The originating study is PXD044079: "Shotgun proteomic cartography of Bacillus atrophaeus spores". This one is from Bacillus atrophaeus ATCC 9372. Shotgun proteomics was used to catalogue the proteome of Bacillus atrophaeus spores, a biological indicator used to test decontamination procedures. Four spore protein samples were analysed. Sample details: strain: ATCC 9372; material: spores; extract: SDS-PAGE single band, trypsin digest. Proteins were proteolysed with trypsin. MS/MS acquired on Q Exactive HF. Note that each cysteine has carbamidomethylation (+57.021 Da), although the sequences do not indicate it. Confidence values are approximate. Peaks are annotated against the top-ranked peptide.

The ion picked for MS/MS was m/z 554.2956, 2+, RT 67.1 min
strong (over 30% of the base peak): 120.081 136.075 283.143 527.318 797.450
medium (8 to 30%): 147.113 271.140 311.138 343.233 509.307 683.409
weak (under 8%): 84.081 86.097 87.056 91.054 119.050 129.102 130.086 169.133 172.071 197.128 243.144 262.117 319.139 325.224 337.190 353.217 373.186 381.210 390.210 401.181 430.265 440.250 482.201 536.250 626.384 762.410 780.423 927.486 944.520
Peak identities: 147.113 -> y1+ | 343.233 -> y3+ | 430.265 -> y4+ | 527.318 -> y5+ | 626.384 -> y6+ | 683.409 -> y7+ | 797.450 -> y8+ | 944.520 -> y9+ | 311.138 -> b2+ | 482.201 -> b4+ | 129.102 -> y1-H2O+ | 130.086 -> y1-NH3+ | 325.224 -> y3-H2O+ | 509.307 -> y5-H2O+ | 780.423 -> y8-NH3+ | 927.486 -> y9-NH3+ | 283.143 -> a2+ | 169.133 -> int VP-CO | 172.071 -> int NG | 197.128 -> int VP | 262.117 -> int FN | 271.140 -> int NGV | 319.139 -> int FNG | 381.210 -> int VPSP | 84.081 -> imm. K-NH3 | 87.056 -> imm. N | 120.081 -> imm. F | 136.075 -> imm. Y
Proposed peptide: YFNGVPSPVK
ID confidence: secure, 99%
Close rivals: nothing close
Modified residues: none | Theoretical neutral mass: 1106.5760 Da | Mass error: +0.5 ppm | Explained intensity: 94% | Cleavages seen: 8 of 9 | From protein: Isocitrate dehydrogenase [NADP] (BATR1942_12350, A0ABM5M049) | Organism: Bacillus atrophaeus | Precursor neutral mass: 1106.577 Da | Stretches of unproven order: P8-V9